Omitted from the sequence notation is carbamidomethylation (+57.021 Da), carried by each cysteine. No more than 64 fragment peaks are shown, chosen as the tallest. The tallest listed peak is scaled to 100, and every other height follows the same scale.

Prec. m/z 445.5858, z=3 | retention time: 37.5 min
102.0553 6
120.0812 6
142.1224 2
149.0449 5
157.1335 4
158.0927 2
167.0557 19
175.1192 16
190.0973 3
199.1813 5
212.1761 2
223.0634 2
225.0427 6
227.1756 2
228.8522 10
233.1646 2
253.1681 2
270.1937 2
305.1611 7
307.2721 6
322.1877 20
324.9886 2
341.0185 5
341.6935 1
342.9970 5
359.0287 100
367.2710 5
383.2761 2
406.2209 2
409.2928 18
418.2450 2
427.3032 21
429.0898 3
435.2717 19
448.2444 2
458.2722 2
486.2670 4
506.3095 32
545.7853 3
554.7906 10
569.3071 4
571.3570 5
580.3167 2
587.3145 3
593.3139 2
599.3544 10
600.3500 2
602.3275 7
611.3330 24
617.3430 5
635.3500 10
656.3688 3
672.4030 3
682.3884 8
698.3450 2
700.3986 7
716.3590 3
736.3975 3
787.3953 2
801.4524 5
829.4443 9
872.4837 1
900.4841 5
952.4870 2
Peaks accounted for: 175.1192 (y1+), 322.1877 (y2+), 435.2717 (y3+), 506.3095 (y4+), 635.3500 (y5+), 736.3975 (y6+), 554.7906 (y9++), 611.3330 (y10++), 227.1756 (b2+), 383.2761 (b3+), 599.3544 (b5+), 700.3986 (b6+), 829.4443 (b7+), 900.4841 (b8+), 158.0927 (y1-NH3+), 305.1611 (y2-NH3+), 418.2450 (y3-NH3+), 617.3430 (y5-H2O+), 545.7853 (y9-H2O++), 602.3275 (y10-H2O++), 682.3884 (b6-H2O+), 406.2209 (b7-H2O++), 199.1813 (a2+), 571.3570 (a5+), 672.4030 (a6+), 801.4524 (a7+), 872.4837 (a8+), 270.1937 (int(LR)), 486.2670 (int(LRSE)), 102.0553 (immonium E), 120.0812 (immonium F)
Ranking:
1) ILRSETEALFR 0.99
Mods: none
Molecular formula: C59H99N17O18
Calculated monoisotopic mass: 1333.7354 Da
Matched intensity: 49%
Precursor neutral mass: 1333.736 Da

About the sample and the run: The sample was taken from Ixodes ricinus. Experimental condition: material: whole tick protein extract (pooled ticks). Peptides were generated by digestion with trypsin. These are HCD spectra acquired on Q Exactive HF.